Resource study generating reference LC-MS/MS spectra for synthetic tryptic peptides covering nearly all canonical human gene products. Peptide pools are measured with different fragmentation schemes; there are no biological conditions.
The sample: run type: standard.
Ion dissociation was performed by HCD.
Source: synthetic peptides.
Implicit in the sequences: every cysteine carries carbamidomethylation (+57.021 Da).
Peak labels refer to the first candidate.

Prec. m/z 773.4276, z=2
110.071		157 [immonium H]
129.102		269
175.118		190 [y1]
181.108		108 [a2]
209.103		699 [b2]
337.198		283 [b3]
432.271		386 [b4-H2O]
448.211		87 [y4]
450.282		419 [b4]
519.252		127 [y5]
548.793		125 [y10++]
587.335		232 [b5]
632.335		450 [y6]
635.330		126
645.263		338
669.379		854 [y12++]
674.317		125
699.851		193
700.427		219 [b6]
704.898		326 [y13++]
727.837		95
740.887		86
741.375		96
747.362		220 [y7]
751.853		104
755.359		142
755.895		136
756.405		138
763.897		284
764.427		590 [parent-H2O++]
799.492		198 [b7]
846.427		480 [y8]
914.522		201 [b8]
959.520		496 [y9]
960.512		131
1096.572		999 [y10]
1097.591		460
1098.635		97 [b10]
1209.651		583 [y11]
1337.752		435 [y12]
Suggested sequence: HAKLHLVDLAGSER 0.99
Precursor mass error: -1.1 ppm
Intensity explained: 77%
Bond coverage: 11 of 13
Order not fixed by the main ion series: G11-E13